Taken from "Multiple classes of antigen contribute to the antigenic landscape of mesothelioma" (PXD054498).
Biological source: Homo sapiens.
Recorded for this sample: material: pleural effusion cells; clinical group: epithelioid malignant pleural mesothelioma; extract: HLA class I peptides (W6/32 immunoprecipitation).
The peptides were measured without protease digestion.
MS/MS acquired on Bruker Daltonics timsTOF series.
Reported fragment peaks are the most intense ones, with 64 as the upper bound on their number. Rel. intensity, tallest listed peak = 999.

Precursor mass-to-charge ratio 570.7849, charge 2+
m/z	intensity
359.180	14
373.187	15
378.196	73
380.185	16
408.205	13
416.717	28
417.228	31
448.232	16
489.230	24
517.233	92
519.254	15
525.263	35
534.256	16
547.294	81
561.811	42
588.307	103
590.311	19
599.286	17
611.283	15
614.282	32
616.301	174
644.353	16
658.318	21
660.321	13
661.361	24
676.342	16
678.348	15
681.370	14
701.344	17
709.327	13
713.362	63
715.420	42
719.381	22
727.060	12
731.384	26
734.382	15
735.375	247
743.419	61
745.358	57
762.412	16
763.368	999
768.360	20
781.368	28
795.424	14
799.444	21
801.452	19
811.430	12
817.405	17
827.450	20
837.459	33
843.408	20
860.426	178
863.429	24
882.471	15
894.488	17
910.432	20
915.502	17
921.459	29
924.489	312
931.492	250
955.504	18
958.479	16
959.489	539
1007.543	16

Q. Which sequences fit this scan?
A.
1) SESGRVFPVY (99%)

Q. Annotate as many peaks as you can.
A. 378.20 -> y3 +PVY | 525.26 -> y4 +F | 837.46 -> y7 +GRV | 924.49 -> y8 +S | 517.23 -> b5 | 616.30 -> b6 +V | 763.37 -> b7 +F | 860.43 -> b8 +P | 959.49 -> b9 +V | 745.36 -> b7-H2O | 373.19 -> b7-H2O^2+ | 588.31 -> a6 | 735.38 -> a7 | 931.49 -> a9